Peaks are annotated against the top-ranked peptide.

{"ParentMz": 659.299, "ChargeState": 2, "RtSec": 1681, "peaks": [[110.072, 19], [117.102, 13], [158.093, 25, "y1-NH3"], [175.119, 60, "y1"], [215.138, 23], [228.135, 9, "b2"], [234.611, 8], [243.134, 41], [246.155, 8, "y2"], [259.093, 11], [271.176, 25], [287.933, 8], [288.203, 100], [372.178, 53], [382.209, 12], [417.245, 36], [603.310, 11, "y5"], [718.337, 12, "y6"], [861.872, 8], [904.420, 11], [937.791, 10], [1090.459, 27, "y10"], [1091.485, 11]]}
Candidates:
1. VQGEADDLDEAR - 0.85
Mods: none | Calculated monoisotopic mass: 1316.5844 Da | Cleavages seen: 5 of 11 | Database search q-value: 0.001 | Peptide ends: one end was not made by the enzyme | Stretches of unproven order: V1-Q2, G3-D6, L8-E10

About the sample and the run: The sample analysed here came from Haloferax volcanii. Experimental condition: material: cytoplasmic extract, nickel affinity eluate; extract: His6-tag co-affinity isolation, tryptic digest. Enzymatic digestion was performed using trypsin. Instrument = LTQ Orbitrap Velos; fragmentation = HCD.